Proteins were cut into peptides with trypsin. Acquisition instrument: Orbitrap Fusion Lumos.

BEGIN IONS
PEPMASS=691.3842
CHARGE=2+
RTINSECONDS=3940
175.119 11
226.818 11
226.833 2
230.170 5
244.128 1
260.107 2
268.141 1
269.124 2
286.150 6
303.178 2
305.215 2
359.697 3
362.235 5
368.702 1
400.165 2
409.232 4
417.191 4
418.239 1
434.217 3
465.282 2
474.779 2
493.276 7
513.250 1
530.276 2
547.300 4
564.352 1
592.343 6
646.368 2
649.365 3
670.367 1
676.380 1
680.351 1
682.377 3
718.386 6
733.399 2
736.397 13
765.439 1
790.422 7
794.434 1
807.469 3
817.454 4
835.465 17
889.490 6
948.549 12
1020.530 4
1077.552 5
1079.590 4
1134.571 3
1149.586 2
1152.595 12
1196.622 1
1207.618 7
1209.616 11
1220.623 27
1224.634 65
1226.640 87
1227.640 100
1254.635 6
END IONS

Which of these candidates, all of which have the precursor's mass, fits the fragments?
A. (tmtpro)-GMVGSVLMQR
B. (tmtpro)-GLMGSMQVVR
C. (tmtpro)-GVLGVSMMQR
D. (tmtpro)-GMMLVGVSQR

Answer: A, (tmtpro)-GMVGSVLMQR.

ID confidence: confident, 99%
Fragment ions: 175.119: y1; 303.178: y2; 434.217: y3; 547.300: y4; 646.368: y5; 733.399: y6; 790.422: y7; 889.490: y8; 1020.530: y9; 362.235: b1; 493.276: b2; 592.343: b3; 649.365: b4; 736.397: b5; 835.465: b6; 948.549: b7; 1079.590: b8; 286.150: y2-NH3; 417.191: y3-NH3; 530.276: y4-NH3; 718.386: b5-H2O; 817.454: b6-H2O; 465.282: a2; 564.352: a3; 807.469: a6; 682.377: precursor-H2O++; 244.128: internal VGS; 305.215: whole tag